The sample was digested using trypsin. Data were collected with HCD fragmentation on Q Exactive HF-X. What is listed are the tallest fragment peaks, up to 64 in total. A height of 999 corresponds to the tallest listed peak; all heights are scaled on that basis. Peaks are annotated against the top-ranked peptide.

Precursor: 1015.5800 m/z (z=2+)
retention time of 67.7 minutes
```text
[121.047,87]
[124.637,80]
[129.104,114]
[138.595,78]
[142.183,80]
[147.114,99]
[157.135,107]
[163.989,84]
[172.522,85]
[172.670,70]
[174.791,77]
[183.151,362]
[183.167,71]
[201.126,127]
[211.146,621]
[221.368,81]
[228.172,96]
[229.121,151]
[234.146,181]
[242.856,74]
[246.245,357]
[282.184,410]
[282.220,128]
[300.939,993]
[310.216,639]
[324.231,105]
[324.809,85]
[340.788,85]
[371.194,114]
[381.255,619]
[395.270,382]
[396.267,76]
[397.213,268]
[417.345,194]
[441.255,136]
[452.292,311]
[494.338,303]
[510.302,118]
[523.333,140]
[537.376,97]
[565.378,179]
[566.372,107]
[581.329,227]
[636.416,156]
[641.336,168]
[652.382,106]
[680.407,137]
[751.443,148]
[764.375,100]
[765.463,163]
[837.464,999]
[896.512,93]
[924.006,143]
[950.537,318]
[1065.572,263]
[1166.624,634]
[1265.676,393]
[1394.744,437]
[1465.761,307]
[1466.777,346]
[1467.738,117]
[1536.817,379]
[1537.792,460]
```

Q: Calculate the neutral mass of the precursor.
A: In daltons, 2029.145, from (m/z − 1.00728) × 2.

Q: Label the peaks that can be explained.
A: 837.464 [y7] | 310.216 [int. PLV] | 1166.624 [y10] | 211.146 [int. LP] | 381.255 [int. PLVA] | 1394.744 [y12] | 282.184 [b3] | 1265.676 [y11] | 395.270 [b4] | 1536.817 [y14] | 183.151 [int. LP-CO] | 950.537 [y8] | 452.292 [int. PLVAA] | 1465.761 [y13] | 494.338 [b5] | 397.213 [y3] | 1065.572 [y9] | 234.146 [y2] | 565.378 [b6] | 641.336 [y5] | 765.463 [b8] | 636.416 [b7] | 229.121 [int. EV] | 441.255 [int. IPVM] | 201.126 [int. VT] | 510.302 [y4] | 371.194 [int. VAAE] | 129.104 [y1-H2O] | 157.135 [a2] | 324.231 [int. LPL] | 147.114 [y1]

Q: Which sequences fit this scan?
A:
  ALPLVAAEVTDIPVMLYSK, probability 0.99

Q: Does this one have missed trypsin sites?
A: None were missed.

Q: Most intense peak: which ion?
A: You are looking at y7 at m/z 837.464, which corresponds to the last 7 residues (PVMLYSK), charge 1+.

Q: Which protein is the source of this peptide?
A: Thiamine-binding protein (KII88_06190, A0AB35G0B9, Leuconostoc gelidum), residues 62 to 80.